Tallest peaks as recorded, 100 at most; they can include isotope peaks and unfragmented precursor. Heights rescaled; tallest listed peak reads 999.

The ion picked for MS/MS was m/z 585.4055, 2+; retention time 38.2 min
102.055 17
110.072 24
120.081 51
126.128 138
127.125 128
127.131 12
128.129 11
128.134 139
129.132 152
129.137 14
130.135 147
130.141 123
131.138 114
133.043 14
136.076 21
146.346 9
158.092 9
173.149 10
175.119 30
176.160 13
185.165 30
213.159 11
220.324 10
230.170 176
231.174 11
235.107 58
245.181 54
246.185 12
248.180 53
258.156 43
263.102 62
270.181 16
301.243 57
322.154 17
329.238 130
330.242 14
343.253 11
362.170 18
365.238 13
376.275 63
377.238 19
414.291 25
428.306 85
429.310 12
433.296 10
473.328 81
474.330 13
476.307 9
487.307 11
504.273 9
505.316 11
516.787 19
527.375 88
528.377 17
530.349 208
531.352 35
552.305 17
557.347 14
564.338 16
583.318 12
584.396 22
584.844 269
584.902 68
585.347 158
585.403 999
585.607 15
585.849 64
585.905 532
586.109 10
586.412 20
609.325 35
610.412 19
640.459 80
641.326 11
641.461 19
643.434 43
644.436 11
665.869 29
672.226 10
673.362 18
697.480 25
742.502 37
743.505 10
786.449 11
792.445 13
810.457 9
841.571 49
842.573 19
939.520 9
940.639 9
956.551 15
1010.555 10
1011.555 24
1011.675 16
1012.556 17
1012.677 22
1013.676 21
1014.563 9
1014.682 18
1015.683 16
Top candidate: (+229.16)-VVVIPGK(+229.16) [0.99]
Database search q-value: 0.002
Protein match: Leucine--tRNA ligase (leuS, A0ABX6NDF9)
Position in protein: 823-829
Taxon: Oceanidesulfovibrio marinus
Residues the ladder does not order: none
Annotated peaks:
ion	m/z
tag reporter	126.128
tag reporter	127.125
tag reporter	127.131
tag reporter	128.129
tag reporter	128.134
tag reporter	129.132
tag reporter	129.137
tag reporter	130.135
tag reporter	130.141
tag reporter	131.138
tag ion	230.170
tag ion 13C	231.174
a1	301.243
b1	329.238
b1 13C	330.242
y1	376.275
b2	428.306
b2 13C	429.310
y2	433.296
b3	527.375
b3 13C	528.377
y3	530.349
y3 13C	531.352
p²⁺	585.403
p²⁺ 13C	585.905
p²⁺ 13C2	586.412
b4	640.459
b4 13C	641.461
y4	643.434
y4 13C	644.436
y5	742.502
y5 13C	743.505
y6	841.571
y6 13C	842.573

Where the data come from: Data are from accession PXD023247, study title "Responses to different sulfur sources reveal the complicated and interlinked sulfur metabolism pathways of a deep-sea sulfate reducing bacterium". Sample from Oceanidesulfovibrio marinus. Experimental condition: run type: fraction series; strain: CS1; material: cells. Digestion: trypsin. Fragmentation: HCD; instrument: Q Exactive Plus.